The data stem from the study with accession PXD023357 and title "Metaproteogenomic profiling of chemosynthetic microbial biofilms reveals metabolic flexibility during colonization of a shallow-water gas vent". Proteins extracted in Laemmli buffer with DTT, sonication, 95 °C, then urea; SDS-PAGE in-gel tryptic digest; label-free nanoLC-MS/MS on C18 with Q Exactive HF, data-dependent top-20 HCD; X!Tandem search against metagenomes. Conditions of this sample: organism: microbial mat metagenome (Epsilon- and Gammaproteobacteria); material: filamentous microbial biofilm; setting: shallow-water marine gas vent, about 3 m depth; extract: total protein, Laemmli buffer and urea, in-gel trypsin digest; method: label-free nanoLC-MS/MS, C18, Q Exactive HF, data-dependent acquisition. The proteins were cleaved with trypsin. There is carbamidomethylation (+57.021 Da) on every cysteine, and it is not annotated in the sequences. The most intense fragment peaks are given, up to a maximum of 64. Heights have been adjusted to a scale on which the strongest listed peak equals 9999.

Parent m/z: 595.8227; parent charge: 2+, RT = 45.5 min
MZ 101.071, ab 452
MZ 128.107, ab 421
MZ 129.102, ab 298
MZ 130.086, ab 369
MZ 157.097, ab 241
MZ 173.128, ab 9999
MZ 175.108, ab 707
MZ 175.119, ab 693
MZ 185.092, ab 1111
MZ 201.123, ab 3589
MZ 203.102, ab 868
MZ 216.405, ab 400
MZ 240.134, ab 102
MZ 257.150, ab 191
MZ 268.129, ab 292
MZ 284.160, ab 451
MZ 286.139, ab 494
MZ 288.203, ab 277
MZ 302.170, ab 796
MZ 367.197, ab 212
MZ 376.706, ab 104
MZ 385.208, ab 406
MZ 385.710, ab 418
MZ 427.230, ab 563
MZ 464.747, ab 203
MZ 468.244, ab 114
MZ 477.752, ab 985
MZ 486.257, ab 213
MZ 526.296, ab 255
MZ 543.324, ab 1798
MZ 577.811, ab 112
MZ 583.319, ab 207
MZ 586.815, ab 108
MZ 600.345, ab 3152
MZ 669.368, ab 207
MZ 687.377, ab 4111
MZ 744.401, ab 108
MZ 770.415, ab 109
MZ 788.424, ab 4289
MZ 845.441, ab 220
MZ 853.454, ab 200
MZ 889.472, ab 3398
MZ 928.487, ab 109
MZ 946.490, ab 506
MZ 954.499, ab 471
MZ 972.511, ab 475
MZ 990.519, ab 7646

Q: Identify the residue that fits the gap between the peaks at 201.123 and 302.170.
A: Taking the difference yields 101.047, in agreement with threonine (T), residue mass 101.048.

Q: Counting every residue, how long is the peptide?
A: Its length is 12 residues.

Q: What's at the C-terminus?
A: Arginine, R.

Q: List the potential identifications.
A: {"TVTTTSGPGTLR": "99%"}

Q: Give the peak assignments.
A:
  175.119 y1
  288.203 y2
  543.324 y5
  600.345 y6
  687.377 y7
  788.424 y8
  889.472 y9
  990.519 y10
  201.123 b2
  302.170 b3
  526.296 y5-NH3
  583.319 y6-NH3
  669.368 y7-H2O
  770.415 y8-H2O
  385.710 y8-H2O^2
  972.511 y10-H2O
  284.160 b3-H2O
  385.208 b4-H2O
  486.257 b5-H2O
  173.128 a2
  586.815 prec-H2O^2
  175.108 internal TT-CO
  185.092 internal TT-H2O
  203.102 internal TT